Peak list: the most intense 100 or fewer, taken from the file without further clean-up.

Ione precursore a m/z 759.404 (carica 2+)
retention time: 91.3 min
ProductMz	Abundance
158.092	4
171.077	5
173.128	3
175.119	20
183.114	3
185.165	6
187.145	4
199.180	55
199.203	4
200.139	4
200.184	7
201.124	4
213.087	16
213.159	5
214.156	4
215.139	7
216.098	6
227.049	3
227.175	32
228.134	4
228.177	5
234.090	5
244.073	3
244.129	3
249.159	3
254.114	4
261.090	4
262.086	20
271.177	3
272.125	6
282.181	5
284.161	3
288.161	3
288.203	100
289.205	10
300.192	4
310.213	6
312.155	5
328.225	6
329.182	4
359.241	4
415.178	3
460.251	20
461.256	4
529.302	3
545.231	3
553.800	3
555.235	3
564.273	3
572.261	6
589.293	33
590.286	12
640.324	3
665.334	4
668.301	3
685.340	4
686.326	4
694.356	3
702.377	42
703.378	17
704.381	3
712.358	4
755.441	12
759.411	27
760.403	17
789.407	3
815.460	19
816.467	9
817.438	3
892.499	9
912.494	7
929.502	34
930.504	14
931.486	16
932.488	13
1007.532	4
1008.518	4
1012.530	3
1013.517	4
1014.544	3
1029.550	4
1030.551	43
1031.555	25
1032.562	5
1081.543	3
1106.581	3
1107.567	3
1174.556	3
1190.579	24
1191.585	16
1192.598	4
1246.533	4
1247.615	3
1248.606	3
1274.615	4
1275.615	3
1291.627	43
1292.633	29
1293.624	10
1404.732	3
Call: LLTC(cam)TNLIEGDIR, 99%
Modifications: carbamidomethylation on C4; Intensity explained: 66%; Bonds covered: 9 of 12; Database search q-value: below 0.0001; Protein match: Transcriptional regulator, MarR-family (Rmet_3146, Q1LIK8); Position in protein: 36-48; Organism: Cupriavidus metallidurans; Neutral mass: 1516.793 Da
Labelled peaks: y1 175.119, y2 288.203, y4 460.251, y6 702.377, y7 815.460, y9 1030.551, y10 1190.579, y11 1291.627, b2 227.175, b3 328.225, b8 929.502, y1-NH3 158.092, y2-NH3 271.177, y5-NH3 572.261, y9-NH3 1013.517, b3-H2O 310.213, b6-H2O 685.340, a2 199.180, int. LT-CO 187.145, int. NL-CO 200.139, int. LT 215.139, int. TN 216.098, int. NL 228.134, int. TC(cam)-CO 234.090, int. TC(cam)-H2O 244.073, int. TC(cam) 262.086, int. TNL 329.182, int. IEGD 415.178, a2 isotope 200.184, b2 isotope 228.177, y2 isotope 289.205, y4 isotope 461.256, y6 isotope 703.378, y6 2nd isotope 704.381, y7 isotope 816.467, b8 isotope 930.504, y9 isotope 1031.555, y9 2nd isotope 1032.562, y10 isotope 1191.585, y10 2nd isotope 1192.598, y11 isotope 1292.633
Looks chimeric with: VLSIVDHPALDAIR/2 at m/z 759.93, with b2 213.159, b3 300.192, y3 359.241, y7 755.441, y8 892.499, y9 1007.532

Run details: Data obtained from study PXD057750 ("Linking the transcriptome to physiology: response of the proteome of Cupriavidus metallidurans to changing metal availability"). Organism(s): Cupriavidus metallidurans CH34. Experimental condition: medium: Tris-buffered mineral salt medium with sodium gluconate. Proteins were cut into peptides with trypsin. Spectra were acquired by HCD fragmentation; the instrument was Orbitrap Exploris 480.